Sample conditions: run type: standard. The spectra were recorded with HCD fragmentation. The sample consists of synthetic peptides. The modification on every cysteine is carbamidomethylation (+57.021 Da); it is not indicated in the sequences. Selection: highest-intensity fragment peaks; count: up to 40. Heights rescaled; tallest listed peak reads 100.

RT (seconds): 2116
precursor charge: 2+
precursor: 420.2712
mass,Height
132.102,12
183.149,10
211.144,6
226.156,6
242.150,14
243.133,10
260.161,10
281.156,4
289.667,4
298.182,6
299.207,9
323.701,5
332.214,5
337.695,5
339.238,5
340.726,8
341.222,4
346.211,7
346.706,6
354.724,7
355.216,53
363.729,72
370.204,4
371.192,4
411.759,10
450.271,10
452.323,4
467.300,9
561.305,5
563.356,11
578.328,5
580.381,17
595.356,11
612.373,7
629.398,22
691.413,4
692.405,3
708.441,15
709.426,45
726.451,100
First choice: LPKLQQL [almost certain]
Modifications: none | Formula: C39H70N10O10 | Calculated monoisotopic mass: 838.5276 Da | Mass error: +0.2 ppm | Order not shown by the fragments: none
Peak assignments: 132.102 = y1+, 183.149 = a2+, 211.144 = b2+, 226.156 = internal-PK, 242.150 = y2-H2O+, 243.133 = y2-NH3+, 260.161 = y2+, 339.238 = b3+, 346.211 = b6-NH3++, 354.724 = b6++, 355.216 = y6-NH3++, 363.729 = y6++, 371.192 = y3-NH3+, 411.759 = prec-NH3++, 452.323 = b4+, 467.300 = internal-PKLQ, 563.356 = b5-NH3+, 580.381 = b5+, 595.356 = internal-PKLQQ, 612.373 = y5-NH3+, 629.398 = y5+, 691.413 = b6-NH3+, 708.441 = b6+, 709.426 = y6-NH3+, 726.451 = y6+